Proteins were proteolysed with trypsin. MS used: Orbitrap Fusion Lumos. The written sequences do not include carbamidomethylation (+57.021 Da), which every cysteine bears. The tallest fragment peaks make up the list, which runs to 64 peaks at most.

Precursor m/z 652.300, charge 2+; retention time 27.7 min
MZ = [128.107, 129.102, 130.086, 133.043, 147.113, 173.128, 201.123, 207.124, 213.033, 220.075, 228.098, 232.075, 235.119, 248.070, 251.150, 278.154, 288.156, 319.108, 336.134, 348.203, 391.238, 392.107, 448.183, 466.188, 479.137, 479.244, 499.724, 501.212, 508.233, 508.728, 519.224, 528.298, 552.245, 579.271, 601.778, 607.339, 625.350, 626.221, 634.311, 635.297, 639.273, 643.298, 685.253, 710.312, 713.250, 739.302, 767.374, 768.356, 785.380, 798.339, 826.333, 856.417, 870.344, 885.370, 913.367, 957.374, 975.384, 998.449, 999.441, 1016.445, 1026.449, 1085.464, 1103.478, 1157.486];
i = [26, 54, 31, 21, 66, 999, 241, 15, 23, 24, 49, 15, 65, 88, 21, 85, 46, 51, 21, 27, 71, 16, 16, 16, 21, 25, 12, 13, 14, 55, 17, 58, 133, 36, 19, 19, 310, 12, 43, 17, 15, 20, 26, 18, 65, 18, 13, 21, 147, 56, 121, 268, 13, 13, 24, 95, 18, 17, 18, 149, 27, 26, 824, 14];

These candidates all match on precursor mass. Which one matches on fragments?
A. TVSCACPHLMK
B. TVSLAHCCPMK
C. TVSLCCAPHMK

Option: A; peptide: TVSCACPHLMK. Matched b and y ions stand at 19 for A, 11 for B and 11 for C.

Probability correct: 99%
Assignments:
129.10 y1-H2O
130.09 y1-NH3
133.04 imm C(cam)
147.11 y1
173.13 a2
201.12 b2
207.12 int(PH-CO)
220.08 int(SC-CO)
232.08 int(CA)
235.12 int(PH)
248.07 int(SC)
251.15 int(HL)
278.15 y2
288.16 b3
319.11 int(SCA)
348.20 int(PHL)
391.24 y3
392.11 int(CAC)
448.18 b4
466.19 int(ACPH)
479.14 int(SCAC)
479.24 int(PHLM)
501.21 b5-H2O
508.23 int(CPHL)
508.73 y8++
519.22 b5
528.30 y4
552.25 y9++
601.78 y10++
625.35 y5
643.30 parent-H2O++
768.36 y6-NH3
785.38 y6
856.42 y7
885.37 a8
913.37 b8
998.45 a9
1016.45 y8
1026.45 b9
1085.46 y9-H2O
1103.48 y9
1157.49 b10